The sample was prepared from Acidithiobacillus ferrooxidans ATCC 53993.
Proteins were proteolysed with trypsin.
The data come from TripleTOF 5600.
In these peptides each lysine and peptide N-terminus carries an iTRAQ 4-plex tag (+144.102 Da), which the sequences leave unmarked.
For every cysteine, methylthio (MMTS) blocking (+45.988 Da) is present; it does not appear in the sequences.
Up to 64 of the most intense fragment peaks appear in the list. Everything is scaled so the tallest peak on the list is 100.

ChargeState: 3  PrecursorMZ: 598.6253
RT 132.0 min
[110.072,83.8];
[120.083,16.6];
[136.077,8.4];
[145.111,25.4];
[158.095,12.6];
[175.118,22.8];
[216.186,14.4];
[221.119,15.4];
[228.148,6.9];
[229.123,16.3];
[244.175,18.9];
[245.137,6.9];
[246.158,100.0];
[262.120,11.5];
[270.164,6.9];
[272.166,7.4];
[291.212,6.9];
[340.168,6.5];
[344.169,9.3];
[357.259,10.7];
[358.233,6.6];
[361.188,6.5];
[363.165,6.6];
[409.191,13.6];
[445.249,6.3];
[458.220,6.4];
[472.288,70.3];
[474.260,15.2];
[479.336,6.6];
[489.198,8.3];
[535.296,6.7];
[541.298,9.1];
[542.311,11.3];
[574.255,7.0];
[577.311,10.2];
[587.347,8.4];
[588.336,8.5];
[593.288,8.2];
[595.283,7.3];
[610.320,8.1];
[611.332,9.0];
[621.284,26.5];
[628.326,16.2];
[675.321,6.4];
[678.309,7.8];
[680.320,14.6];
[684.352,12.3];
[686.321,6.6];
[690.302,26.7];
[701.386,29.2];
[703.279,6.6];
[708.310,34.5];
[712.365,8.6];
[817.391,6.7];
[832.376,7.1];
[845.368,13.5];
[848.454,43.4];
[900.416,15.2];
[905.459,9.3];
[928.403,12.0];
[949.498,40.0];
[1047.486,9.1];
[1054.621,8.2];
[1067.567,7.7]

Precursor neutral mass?
Neutral mass: 1792.854 Da; formula: (m/z − 1.00728) × 3.

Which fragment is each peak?
imm. H 110.072; imm. F 120.083; y1-NH3 158.095; y1 175.118; a1 216.186; y4-NH3(2+) 229.123; b1 244.175; y2 246.158; b2 357.259; int TFN 363.165; b3 472.288; y4 474.260; y5 587.347; a4 593.288; b4 621.284; a5 680.320; y6-NH3 684.352; b5-H2O 690.302; y6 701.386; b5 708.310; b6 845.368; y7 848.454; b7-H2O 928.403; y8 949.498

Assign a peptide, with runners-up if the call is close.
VLDCSHTFNLLDAR
Conf.: very strong, 99%